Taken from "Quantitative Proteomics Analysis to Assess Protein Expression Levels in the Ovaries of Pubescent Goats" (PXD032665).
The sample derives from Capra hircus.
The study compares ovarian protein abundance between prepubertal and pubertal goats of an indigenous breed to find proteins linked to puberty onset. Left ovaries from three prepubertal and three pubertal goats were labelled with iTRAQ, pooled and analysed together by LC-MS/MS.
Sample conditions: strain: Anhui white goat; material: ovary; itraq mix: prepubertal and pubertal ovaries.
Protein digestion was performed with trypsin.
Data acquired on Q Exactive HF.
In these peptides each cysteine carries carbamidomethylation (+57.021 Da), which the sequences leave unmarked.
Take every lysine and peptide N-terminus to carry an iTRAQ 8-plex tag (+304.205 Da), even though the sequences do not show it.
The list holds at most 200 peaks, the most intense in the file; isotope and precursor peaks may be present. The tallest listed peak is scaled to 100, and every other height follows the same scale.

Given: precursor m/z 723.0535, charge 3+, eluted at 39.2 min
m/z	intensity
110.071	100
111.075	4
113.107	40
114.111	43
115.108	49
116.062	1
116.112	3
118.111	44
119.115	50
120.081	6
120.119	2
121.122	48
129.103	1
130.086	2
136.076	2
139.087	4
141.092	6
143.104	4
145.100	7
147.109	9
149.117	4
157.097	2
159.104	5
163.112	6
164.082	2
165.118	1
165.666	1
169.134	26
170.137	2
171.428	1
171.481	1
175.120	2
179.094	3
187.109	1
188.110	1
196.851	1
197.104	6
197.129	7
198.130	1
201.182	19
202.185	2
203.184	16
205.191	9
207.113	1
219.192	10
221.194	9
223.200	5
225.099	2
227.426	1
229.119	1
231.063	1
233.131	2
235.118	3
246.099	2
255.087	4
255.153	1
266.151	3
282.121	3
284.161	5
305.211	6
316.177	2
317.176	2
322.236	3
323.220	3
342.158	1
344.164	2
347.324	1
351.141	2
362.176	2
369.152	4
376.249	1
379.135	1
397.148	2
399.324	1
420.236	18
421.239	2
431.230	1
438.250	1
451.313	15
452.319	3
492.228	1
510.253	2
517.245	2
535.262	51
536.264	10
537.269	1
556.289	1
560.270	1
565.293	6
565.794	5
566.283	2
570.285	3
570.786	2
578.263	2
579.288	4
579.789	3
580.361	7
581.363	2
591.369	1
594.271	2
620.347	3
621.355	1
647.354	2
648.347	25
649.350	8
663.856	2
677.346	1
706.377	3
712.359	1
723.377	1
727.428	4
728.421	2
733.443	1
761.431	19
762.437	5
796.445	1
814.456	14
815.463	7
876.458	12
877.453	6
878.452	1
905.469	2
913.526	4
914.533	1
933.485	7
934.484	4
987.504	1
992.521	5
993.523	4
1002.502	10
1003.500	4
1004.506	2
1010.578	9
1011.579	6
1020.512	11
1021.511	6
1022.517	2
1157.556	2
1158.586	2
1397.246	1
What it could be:
- DDILN[+0.9840]GSHPVSFEK, probability 0.99
Formula: C82[13C]14H151N23[15N]2O31 | Mass error: -1.5 ppm | Bonds covered: 13 of 13 | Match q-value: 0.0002 | Neutral mass: 2166.139 Da | Residues whose order the peaks leave open: none
Ions assigned: 451.313 y1+; 580.361 y2+; 727.428 y3+; 814.456 y4+; 913.526 y5+; 1010.578 y6+; 420.236 b1+; 535.262 b2+; 648.347 b3+; 761.431 b4+; 876.458 b5+; 933.485 b6+; 1020.512 b7+; 1157.556 b8+; 579.288 b8++; 677.346 b10++; 796.445 y4-H2O+; 1002.502 b7-H2O+; 570.285 b8-H2O++; 712.359 b11-NH3++; 620.347 a3+; 992.521 a7+; 169.134 int. PV-CO; 187.109 int. VS; 197.104 int. SH-CO; 197.129 int. PV; 225.099 int. SH; 229.119 int. DI; 235.118 int. HP; 266.151 int. PVS-H2O; 282.121 int. GSH; 284.161 int. PVS; 397.148 int. N[+0.9840]GSH; 431.230 int. PVSF; 560.270 int. PVSFE; 110.071 immonium H; 305.211 cleaved tag; 113.107 reporter ion; 114.111 reporter ion; 115.108 reporter ion; 116.112 reporter ion; 118.111 reporter ion; 119.115 reporter ion; 120.119 reporter ion; 121.122 reporter ion; 111.075 immonium H isotope; 170.137 int. PV-CO isotope; 421.239 b1+ isotope; 452.319 y1+ isotope; 536.264 b2+ isotope; 537.269 b2+ 2nd isotope; 570.786 b8-H2O++ isotope; 579.789 b8++ isotope; 581.363 y2+ isotope; 621.355 a3+ isotope; 649.350 b3+ isotope; 762.437 b4+ isotope; 815.463 y4+ isotope; 914.533 y5+ isotope; 934.484 b6+ isotope; 993.523 a7+ isotope; 1003.500 b7-H2O+ isotope; 1004.506 b7-H2O+ 2nd isotope; 1011.579 y6+ isotope; 1021.511 b7+ isotope; 1022.517 b7+ 2nd isotope